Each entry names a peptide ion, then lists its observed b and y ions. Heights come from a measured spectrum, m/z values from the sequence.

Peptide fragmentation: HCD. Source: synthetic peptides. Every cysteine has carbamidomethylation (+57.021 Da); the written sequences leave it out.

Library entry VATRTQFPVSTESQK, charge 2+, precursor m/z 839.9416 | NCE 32
147.113 38 y1
171.113 2 b2
272.160 2 b3
275.171 19 y2
362.203 65 y3
428.262 10 b4
451.248 14 b8²⁺
491.246 19 y4
500.782 8 b9²⁺
529.309 3 b5
592.294 31 y5
657.368 28 b6
679.326 47 y6
704.365 5 y12²⁺
754.889 4 y13²⁺
790.407 11 y14²⁺
804.436 100 b7
875.447 67 y8
901.489 9 b8
1000.557 78 b9
1022.515 15 y9
1087.589 32 b10
1188.637 17 b11
1251.622 10 y11
1317.680 55 b12
1404.712 25 b13
1532.770 18 b14

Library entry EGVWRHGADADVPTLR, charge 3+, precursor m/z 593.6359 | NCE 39
175.119 35 y1
187.071 18 b2
243.655 16 y4²⁺
286.140 3 b3
288.203 6 y2
383.193 3 b6²⁺
389.251 15 y3
411.704 10 b7²⁺
447.222 3 b8²⁺
472.219 1 b4
486.303 100 y4
504.736 13 b9²⁺
540.255 1 b10²⁺
576.294 5 y11²⁺
585.372 66 y5
597.768 12 b11²⁺
628.320 10 b5
654.344 6 y12²⁺
700.399 17 y6
747.384 18 y13²⁺
765.379 3 b6
771.436 16 y7
796.918 3 y14²⁺
822.401 6 b7
825.429 8 y15²⁺
886.463 9 y8
893.438 1 b8
957.500 4 y9
1008.465 11 b9
1014.521 8 y10
1151.580 3 y11
1194.529 9 b11

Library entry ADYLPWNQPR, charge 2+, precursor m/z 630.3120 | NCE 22
187.071 1 b2
272.172 4 y2
350.135 46 b3
399.206 23 y6²⁺
400.230 2 y3
455.748 6 y7²⁺
463.219 18 b4
514.273 2 y4
537.280 4 y8²⁺
560.271 1 b5
700.353 4 y5
746.351 1 b6
797.405 100 y6
910.489 4 y7
988.452 1 b8
1073.553 2 y8

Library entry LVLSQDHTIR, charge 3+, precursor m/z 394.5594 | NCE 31
175.119 48 y1
213.160 30 b2
385.201 11 y6²⁺
389.251 15 y3
428.717 93 y7²⁺
485.259 100 y8²⁺
526.310 40 y4
534.793 14 y9²⁺
641.337 57 y5
769.395 25 y6
856.427 55 y7

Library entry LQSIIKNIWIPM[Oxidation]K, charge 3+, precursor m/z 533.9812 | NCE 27
147.113 3 y1
242.150 31 b2
294.148 3 y2
329.182 4 b3
345.686 1 y5²⁺
391.201 62 y3
399.248 1 b7²⁺
504.285 11 y4
523.297 6 y8²⁺
548.829 3 b9²⁺
555.350 1 b5
579.839 11 y9²⁺
636.381 5 y10²⁺
679.897 100 y11²⁺
683.445 1 b6
690.364 14 y5
727.415 1 b12²⁺
743.926 11 y12²⁺
797.488 5 b7
803.448 3 y6
910.572 5 b8
917.491 7 y7
1045.586 3 y8
1096.651 4 b9

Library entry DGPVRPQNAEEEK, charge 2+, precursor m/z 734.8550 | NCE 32
147.113 17 y1
270.108 3 b3
276.155 17 y2
405.198 9 y3
432.720 4 b8²⁺
468.238 4 b9²⁺
525.278 8 b5
532.760 3 b10²⁺
534.241 4 y4
597.281 3 b11²⁺
605.278 3 y5
648.831 3 y11²⁺
677.341 100 y12²⁺
719.321 3 y6
750.389 5 b7
864.432 5 b8
935.469 5 b9
944.432 10 y8
1064.512 17 b10
1193.555 19 b11
1322.597 13 b12

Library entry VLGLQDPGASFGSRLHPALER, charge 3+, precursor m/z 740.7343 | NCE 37
175.119 9 y1
213.160 9 b2
270.181 14 b3
304.162 1 y2
417.246 1 y3
568.320 3 y10²⁺
585.336 6 y5
685.370 2 y12²⁺
720.889 1 y13²⁺
722.394 2 y6
749.400 4 y14²⁺
749.904 3 b15²⁺
780.425 2 b8
797.926 100 y15²⁺
855.440 6 y16²⁺
919.469 6 y17²⁺
976.011 1 y18²⁺
1004.522 9 y19²⁺

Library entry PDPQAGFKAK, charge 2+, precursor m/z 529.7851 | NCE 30
147.113 6 y1
213.087 28 b2
218.150 7 y2
423.745 100 y8²⁺
456.732 1 b9²⁺
481.259 8 y9²⁺
550.335 8 y5
621.372 20 y6
749.430 5 y7
846.483 49 y8
961.510 7 y9

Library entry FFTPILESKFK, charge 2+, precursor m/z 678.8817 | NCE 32
147.113 7 y1
294.181 17 y2
295.144 90 b2
376.221 1 y6²⁺
396.192 25 b3
422.276 5 y3
432.763 3 y7²⁺
481.289 54 y8²⁺
493.245 1 b4
509.308 21 y4
531.813 30 y9²⁺
606.329 2 b5
638.351 21 y5
719.413 1 b6
751.435 45 y6
864.519 18 y7
961.572 100 y8
1062.619 31 y9
1209.688 3 y10

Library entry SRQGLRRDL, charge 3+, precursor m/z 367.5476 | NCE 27
132.102 6 y1
186.603 2 b3²⁺
215.114 5 b4²⁺
244.140 14 b2
247.129 2 y2
271.656 4 b5²⁺
280.169 10 y4²⁺
349.706 9 b6²⁺
365.222 15 y6²⁺
372.199 9 b3
403.230 9 y3
427.757 16 b7²⁺
429.251 52 y7²⁺
485.270 5 b8²⁺
542.305 100 b5
559.331 3 y4
698.406 2 b6

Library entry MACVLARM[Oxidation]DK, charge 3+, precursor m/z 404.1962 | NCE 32
147.113 41 y1
203.085 30 b2
262.140 13 y2
318.660 6 y5²⁺
363.116 9 b3
375.202 27 y6²⁺
409.175 7 y3
424.737 34 y7²⁺
504.752 74 y8²⁺
540.270 72 y9²⁺
565.276 15 y4
636.313 59 y5
646.305 3 b6
749.397 100 y6
848.466 43 y7

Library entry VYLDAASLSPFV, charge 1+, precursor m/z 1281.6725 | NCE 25
263.139 10 b2
265.155 9 y2
362.207 100 y3
376.223 4 b3
449.239 64 y4
491.250 18 b4
562.287 21 b5
633.324 58 b6
649.356 23 y6
720.356 79 b7
791.430 5 y8
833.440 68 b8
906.457 2 y9
920.472 95 b9
1017.525 6 b10
1019.541 4 y10
1164.594 7 b11

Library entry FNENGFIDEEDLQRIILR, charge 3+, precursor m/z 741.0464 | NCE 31
175.119 15 y1
262.119 56 b2
288.203 4 y2
391.161 16 b3
401.287 3 y3
456.311 18 y7²⁺
505.204 3 b4
513.825 7 y8²⁺
578.346 10 y9²⁺
642.867 43 y10²⁺
700.381 78 y11²⁺
756.923 100 y12²⁺
830.457 34 y13²⁺
858.968 93 y14²⁺
911.615 3 y7
915.989 87 y15²⁺
980.510 76 y16²⁺
1037.532 21 y17²⁺